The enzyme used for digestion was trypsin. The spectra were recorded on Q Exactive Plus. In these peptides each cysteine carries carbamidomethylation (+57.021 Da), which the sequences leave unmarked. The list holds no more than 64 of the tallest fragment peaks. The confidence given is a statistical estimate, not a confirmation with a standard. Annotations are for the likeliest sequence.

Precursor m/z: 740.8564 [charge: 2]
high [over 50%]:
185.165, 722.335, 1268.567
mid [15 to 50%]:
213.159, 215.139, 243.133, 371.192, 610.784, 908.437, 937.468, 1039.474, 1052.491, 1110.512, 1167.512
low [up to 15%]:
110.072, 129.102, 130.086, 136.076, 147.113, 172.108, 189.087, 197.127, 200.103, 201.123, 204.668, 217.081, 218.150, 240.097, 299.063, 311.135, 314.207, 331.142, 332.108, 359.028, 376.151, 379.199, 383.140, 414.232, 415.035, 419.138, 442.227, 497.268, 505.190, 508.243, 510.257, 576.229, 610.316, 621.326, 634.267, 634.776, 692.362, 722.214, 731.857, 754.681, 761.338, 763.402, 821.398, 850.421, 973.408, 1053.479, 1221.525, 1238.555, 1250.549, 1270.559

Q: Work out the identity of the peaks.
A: y1-H2O+ = 129.102, y1-NH3+ = 130.086, imm. Y = 136.076, y1+ = 147.113, int QA-CO = 172.108, int VP = 197.127, int QA = 200.103, y2-NH3+ = 201.123, a2+ = 215.139, y2+ = 218.150, b2+ = 243.133, int QAM = 331.142, b3+ = 371.192, int PDY = 376.151, a4+ = 414.232, b4+ = 442.227, int PDYE = 505.190, y4+ = 510.257, int PDYEA = 576.229, y11-H2O++ = 610.784, y6+ = 722.335, y7+ = 821.398, y8+ = 908.437, y9+ = 1039.474, y10+ = 1110.512

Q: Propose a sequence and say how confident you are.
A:
1. LEQAMSVPDYEAK, probability 99%

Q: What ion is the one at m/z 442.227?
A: The ion b4+ accounts for m/z 442.227: the first 4 residues (LEQA), charge 1+.

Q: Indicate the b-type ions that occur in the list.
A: b2, b3 and b4.

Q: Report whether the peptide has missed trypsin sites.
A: There are none.